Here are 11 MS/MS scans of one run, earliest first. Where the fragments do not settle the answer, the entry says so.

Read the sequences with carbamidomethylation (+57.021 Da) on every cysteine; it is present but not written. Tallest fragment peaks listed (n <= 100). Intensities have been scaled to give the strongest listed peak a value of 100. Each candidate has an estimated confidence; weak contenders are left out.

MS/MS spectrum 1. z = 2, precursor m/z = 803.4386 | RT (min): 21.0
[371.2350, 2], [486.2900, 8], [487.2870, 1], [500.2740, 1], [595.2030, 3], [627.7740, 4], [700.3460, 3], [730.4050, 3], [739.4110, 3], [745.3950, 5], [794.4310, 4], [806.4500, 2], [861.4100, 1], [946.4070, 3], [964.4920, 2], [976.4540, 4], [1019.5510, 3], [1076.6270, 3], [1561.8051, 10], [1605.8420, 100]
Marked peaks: 486.29 y4, 794.43 p-18^2, 1019.55 b8, 371.24 b3, 500.27 b4
Assignment: KIEEEVYKTPIEK
Assignment confidence: 90%
Close rivals: nothing close

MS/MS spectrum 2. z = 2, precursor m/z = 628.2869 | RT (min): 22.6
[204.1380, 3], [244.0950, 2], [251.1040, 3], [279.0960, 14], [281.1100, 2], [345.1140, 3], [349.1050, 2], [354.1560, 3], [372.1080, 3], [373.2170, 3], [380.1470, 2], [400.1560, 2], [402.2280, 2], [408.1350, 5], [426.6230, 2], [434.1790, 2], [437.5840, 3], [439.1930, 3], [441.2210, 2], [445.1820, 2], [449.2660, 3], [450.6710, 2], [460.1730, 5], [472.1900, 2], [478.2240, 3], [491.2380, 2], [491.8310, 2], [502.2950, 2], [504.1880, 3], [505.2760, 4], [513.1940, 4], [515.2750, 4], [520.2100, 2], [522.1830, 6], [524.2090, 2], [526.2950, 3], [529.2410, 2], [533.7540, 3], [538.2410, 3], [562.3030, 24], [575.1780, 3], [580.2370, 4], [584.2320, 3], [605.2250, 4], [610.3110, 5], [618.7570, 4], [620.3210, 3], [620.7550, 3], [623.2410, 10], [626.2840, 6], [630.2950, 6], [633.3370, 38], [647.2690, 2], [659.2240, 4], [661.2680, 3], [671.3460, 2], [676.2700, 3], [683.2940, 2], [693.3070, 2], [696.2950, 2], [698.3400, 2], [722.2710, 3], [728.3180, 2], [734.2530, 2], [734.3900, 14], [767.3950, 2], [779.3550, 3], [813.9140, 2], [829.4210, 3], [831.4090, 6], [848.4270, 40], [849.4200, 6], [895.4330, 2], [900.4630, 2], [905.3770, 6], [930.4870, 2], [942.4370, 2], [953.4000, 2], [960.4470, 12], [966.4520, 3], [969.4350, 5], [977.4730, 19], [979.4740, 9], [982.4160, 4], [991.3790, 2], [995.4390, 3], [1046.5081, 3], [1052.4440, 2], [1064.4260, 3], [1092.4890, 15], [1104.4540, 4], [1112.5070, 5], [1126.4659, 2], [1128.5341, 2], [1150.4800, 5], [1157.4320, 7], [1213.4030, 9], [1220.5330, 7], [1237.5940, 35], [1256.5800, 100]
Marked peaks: 848.43 y9, 633.34 y7, 562.30 y6, 977.47 y10, 1092.49 y11, 279.10 b2, 734.39 y8, 960.45 y10-17, 623.24 b5, 522.18 b4, 831.41 y9-17, 408.14 b3, 505.28 y5, 605.23 b5-18, 204.14 y2, 538.24 y11-17^2, 676.27 b6-18, 251.10 a2, 380.15 a3, 734.25 b7-17, 1052.44 b10
Assignment: YDENTAGGLMGK
Assignment confidence: 99%
Close rivals: nothing close

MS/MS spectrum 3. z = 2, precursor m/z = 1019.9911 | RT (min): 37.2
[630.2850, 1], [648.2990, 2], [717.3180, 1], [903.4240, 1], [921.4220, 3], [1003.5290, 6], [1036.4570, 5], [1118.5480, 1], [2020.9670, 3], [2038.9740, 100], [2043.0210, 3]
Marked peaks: 2038.97 p, 1003.53 y10, 1036.46 b11, 921.42 b10, 648.30 b7, 1118.55 y11, 630.29 b7-18, 903.42 b10-18, 717.32 b8-18
Assignment: GPSSATFSSVDPGGSINMVTK
Assignment confidence: 60%
Close rivals: nothing close

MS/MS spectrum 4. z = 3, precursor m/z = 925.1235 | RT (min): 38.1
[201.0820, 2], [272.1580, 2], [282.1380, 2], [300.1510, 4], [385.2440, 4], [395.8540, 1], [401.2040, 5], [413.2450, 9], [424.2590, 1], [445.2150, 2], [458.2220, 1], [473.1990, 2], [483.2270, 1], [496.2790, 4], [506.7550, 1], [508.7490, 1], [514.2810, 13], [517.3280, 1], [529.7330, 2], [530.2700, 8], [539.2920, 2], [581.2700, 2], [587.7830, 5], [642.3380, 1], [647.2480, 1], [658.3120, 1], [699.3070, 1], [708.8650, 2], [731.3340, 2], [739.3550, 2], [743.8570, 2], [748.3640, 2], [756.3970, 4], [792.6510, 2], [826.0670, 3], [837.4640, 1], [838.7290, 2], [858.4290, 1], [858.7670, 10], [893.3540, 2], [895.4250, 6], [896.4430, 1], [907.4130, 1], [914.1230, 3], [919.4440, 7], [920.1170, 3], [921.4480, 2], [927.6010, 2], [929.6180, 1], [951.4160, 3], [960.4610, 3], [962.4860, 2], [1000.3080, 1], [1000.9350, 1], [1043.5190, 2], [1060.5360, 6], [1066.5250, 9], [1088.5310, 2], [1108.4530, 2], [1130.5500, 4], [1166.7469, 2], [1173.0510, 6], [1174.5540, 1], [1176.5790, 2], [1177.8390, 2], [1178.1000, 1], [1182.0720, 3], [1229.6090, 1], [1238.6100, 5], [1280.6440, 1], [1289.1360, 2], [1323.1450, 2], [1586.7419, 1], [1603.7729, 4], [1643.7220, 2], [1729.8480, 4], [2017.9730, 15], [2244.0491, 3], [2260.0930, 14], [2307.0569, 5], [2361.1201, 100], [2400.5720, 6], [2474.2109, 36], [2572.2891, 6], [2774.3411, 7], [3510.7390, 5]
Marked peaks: 2361.12 y21, 2474.21 y22, 2017.97 y18, 2260.09 y20, 514.28 b5, 413.25 b4, 1066.53 y19^2, 530.27 y10^2, 919.44 p-17^3, 895.43 y16^2, 587.78 y11^2, 300.15 b3, 496.28 b5-18, 1603.77 y15, 385.24 a4, 1130.55 y20^2, 756.40 b7, 739.36 b7-17, 272.16 a3, 962.49 y9, 1174.55 y11, 1586.74 y15-17, 642.34 b6, 517.33 y4, 858.43 y23^3, 458.22 int. TQLD
Assignment: AEVITQNVEWSTQLDPEGGSDKLEK
Assignment confidence: 90%
Close rivals: nothing close
Organism: Flavobacterium johnsoniae

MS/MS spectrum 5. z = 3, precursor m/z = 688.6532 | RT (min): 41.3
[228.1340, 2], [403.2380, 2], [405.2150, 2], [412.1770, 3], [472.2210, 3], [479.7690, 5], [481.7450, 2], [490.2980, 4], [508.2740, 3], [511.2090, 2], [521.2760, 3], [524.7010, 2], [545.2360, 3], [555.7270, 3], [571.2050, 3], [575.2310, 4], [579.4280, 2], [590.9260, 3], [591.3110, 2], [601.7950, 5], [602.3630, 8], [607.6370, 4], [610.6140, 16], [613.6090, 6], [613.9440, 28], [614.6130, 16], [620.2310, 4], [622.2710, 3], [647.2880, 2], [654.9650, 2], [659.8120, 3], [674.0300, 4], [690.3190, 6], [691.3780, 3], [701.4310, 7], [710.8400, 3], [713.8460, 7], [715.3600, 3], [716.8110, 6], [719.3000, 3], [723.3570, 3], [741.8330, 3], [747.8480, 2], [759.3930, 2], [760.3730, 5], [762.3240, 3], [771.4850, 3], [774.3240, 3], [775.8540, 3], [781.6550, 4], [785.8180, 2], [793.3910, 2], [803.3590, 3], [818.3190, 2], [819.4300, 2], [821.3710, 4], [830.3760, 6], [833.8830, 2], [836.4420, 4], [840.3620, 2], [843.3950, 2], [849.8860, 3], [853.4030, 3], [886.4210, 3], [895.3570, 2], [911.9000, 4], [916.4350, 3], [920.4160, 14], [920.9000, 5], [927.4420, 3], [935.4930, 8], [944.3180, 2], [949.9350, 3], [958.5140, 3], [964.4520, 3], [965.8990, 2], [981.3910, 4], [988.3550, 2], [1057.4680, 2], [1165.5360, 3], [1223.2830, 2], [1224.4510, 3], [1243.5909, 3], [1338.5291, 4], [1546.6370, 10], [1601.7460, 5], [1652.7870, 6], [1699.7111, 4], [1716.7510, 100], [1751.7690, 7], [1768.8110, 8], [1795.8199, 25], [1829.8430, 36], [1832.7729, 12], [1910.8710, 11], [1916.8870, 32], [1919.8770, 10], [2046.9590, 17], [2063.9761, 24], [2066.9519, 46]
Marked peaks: 1716.75 y14, 1829.84 y15, 1916.89 y16, 1546.64 y12, 1768.81 b15-18, 830.38 y13^2, 1699.71 y14-17, 821.37 y13-18^2, 949.94 y16-18^2, 545.24 y8^2, 849.89 y14-18^2, 405.22 b4
Assignment: FSIGLDNDIDRTYEM[+15.9949]MK
Assignment confidence: 50%
Close rivals: FSIGLDNDIDRTYEMM[+15.9949]K, probability 40%
Organism: Flavobacterium johnsoniae

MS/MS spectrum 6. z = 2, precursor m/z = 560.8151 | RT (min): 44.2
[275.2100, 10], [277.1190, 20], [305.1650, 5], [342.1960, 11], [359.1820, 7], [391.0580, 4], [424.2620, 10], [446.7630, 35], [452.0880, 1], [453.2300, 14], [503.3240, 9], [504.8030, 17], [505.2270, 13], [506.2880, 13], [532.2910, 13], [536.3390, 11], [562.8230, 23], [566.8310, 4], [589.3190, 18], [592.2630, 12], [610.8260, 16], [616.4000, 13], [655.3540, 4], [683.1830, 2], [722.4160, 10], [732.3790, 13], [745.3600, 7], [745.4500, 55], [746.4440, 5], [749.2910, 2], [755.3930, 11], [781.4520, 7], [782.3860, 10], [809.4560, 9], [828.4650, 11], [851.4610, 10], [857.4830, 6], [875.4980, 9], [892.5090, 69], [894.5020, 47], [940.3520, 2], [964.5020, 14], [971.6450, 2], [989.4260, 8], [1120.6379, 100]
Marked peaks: 1120.64 p, 892.51 y7, 745.45 y6, 446.76 y7^2, 616.40 y5, 505.23 b4, 275.21 y2, 875.50 y7-17, 503.32 y4
Assignment: DIFELLDKK
Assignment confidence: 99%
Close rivals: nothing close

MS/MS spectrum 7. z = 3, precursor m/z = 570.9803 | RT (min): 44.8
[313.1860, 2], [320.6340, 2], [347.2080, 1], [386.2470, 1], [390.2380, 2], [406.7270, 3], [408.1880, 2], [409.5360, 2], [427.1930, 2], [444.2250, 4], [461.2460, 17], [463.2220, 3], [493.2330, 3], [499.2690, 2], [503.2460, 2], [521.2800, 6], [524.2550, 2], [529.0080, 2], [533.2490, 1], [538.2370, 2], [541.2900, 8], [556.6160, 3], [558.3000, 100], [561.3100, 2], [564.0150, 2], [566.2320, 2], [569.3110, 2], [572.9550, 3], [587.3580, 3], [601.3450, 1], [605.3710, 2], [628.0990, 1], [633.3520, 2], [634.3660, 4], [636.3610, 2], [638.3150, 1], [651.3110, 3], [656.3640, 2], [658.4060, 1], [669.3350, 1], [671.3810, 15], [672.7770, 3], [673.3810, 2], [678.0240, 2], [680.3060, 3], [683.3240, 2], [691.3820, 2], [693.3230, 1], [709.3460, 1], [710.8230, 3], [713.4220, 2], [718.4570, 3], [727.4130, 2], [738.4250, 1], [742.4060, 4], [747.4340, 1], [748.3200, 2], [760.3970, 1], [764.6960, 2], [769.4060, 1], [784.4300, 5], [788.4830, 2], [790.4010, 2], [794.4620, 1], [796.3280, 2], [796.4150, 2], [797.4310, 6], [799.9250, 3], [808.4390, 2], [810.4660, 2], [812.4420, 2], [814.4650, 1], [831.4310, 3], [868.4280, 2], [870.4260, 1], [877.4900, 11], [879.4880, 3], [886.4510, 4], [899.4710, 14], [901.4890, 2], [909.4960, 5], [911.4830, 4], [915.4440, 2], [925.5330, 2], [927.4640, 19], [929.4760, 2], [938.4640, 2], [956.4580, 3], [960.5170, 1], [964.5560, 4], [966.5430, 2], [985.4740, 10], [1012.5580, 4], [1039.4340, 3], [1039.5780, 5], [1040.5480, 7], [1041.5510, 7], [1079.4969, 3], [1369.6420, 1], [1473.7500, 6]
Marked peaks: 558.30 y5, 927.46 b7, 461.25 y4, 671.38 y6, 899.47 a7, 1041.55 b8 isotope, 1040.55 b8, 521.28 int. LMYL, 1012.56 a8, 444.23 y4-17, 503.25 b4-17, 390.24 int. YLI, 347.21 y3, 760.40 b13-17^2
Assignment: IDKYLMYLIPNATR
Assignment confidence: 90%
Close rivals: nothing close
Organism: Flavobacterium johnsoniae

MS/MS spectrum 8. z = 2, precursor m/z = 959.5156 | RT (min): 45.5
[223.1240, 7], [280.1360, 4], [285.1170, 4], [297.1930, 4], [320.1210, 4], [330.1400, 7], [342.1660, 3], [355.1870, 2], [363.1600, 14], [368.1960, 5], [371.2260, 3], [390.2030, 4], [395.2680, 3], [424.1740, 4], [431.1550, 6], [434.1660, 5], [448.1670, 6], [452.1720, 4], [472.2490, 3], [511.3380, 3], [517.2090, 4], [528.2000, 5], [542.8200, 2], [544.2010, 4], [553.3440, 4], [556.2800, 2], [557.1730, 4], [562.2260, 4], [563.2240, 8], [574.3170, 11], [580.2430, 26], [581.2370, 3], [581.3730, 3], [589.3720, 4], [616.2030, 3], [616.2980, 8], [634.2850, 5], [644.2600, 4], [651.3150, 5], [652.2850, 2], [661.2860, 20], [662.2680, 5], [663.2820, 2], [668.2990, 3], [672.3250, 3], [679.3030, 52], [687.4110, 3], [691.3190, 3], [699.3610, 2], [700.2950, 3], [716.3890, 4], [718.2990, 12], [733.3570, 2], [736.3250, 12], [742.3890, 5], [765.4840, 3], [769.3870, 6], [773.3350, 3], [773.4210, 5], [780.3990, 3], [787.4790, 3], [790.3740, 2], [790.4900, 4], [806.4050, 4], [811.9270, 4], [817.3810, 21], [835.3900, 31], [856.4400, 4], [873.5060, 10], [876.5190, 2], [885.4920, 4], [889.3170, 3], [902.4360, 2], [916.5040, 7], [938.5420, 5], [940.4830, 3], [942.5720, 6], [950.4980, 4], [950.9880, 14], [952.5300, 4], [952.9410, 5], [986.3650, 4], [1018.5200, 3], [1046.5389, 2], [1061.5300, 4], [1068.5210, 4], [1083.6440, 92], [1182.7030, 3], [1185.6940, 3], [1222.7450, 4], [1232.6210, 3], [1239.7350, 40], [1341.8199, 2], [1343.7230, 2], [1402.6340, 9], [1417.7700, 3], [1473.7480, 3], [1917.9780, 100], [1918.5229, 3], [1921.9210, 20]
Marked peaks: 1083.64 y10, 679.30 b6, 1239.74 y12, 835.39 b8, 580.24 b5, 817.38 b8-18, 661.29 b6-18, 950.99 p-17^2, 736.33 b7, 574.32 y5, 873.51 y8, 330.14 int. NSQ, 662.27 b6-17, 434.17 b4-18, 390.20 y3, 562.23 b5-18, 950.50 p-18^2, 452.17 b4, 371.23 int. SVIA, 687.41 y6, 1182.70 y11
Assignment: SYNSQVGVPLSVIAINEK
Assignment confidence: 99%
Close rivals: nothing close

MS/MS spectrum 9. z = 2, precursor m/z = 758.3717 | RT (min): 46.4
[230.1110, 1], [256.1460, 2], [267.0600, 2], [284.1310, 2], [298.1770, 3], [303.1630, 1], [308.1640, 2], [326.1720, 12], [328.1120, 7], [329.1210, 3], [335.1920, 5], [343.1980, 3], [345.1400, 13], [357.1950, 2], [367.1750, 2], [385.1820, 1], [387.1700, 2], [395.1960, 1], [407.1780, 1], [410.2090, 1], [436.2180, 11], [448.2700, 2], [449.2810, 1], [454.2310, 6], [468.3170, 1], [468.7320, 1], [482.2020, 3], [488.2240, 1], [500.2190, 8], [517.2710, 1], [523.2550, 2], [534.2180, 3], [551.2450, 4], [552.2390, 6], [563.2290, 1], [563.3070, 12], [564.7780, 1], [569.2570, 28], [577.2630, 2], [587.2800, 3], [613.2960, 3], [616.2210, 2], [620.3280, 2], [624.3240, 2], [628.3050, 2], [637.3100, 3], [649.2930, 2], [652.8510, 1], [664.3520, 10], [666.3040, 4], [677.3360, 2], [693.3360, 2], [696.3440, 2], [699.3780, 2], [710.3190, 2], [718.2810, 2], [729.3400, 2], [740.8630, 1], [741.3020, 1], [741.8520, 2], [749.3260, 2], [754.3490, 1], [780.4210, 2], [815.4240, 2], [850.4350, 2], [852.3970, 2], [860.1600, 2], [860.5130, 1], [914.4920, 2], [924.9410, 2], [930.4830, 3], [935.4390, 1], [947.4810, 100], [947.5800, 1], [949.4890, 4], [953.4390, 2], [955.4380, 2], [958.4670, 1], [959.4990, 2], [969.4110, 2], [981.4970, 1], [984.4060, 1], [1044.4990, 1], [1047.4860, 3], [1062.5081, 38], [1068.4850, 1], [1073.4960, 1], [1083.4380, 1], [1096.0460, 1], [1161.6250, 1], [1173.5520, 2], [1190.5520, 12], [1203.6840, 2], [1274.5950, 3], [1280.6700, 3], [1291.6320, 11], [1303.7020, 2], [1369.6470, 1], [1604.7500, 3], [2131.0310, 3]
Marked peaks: 947.48 y8, 1062.51 y9, 569.26 b5, 345.14 int. TQD, 563.31 y5, 326.17 b3, 1190.55 y10, 1291.63 y11, 436.22 b4-18, 664.35 y6, 552.24 b5-17, 454.23 b4, 335.19 y3, 666.30 b6, 551.25 b5-18, 298.18 a3, 587.28 y10-17^2, 343.20 int. LTQ, 637.31 y11-18^2, 1274.60 y11-17, 613.30 int. PWTDI, 448.27 y4, 850.44 y7, 649.29 b6-17, 308.16 b3-18, 523.26 y9-17^2, 953.44 b8, 852.40 b7, 1173.55 y10-17, 1369.65 b12, 935.44 b8-18, 1044.50 y9-18
Assignment: [-17.0265]-QLTQDPWTDITSK
Assignment confidence: 99%
Close rivals: nothing close

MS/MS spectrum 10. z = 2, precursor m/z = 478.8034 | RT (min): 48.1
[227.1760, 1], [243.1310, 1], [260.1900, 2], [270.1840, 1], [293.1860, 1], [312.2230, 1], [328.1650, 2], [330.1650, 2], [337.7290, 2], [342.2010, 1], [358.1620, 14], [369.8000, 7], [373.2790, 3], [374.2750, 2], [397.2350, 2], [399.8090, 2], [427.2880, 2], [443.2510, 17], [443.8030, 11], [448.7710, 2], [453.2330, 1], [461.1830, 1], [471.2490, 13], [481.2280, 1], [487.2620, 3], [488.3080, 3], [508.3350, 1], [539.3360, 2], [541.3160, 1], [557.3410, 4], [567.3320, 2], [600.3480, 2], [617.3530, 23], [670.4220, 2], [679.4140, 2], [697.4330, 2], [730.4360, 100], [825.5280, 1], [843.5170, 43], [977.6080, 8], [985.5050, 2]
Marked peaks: 730.44 y6, 843.52 y7, 617.35 y5, 358.16 int. LED, 471.25 int. LLED, 373.28 y3, 488.31 y4, 227.18 b2, 342.20 int. DIL
Assignment: ILLEDILK
Assignment confidence: 99%
Close rivals: nothing close
Organism: Flavobacterium johnsoniae

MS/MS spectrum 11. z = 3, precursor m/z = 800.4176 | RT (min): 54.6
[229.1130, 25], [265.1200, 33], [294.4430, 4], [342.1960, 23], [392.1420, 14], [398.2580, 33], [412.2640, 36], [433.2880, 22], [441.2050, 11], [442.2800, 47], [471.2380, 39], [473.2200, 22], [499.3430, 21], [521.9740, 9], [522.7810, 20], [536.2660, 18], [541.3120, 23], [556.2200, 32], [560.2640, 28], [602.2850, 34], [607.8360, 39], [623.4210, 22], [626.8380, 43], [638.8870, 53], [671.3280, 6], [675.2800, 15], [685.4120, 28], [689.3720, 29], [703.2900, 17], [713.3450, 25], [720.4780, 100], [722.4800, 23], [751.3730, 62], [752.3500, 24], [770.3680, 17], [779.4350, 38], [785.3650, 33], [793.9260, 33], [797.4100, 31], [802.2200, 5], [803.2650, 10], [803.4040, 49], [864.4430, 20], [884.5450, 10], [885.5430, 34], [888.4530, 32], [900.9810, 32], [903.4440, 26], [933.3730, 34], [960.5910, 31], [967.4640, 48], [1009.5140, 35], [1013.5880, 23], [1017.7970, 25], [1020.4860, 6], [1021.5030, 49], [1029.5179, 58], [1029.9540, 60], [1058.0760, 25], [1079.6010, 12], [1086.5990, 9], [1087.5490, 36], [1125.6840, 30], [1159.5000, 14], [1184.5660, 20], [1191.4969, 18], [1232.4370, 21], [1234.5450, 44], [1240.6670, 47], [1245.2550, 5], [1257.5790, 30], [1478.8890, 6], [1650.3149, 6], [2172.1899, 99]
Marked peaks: 720.48 y6, 1029.52 y17^2, 442.28 y7^2, 471.24 b4, 1125.68 y9, 342.20 b3, 623.42 y5
Assignment: DLLEETISEEDLEYPIIHLK
Assignment confidence: 90%
Close rivals: nothing close

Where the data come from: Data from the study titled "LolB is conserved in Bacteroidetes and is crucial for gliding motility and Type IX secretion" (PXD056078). Derived from Flavobacterium johnsoniae. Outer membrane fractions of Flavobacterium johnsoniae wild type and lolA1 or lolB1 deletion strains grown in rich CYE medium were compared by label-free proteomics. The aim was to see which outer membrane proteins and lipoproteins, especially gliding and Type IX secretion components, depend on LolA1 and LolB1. The digestion used trypsin. Recorded on timsTOF Pro.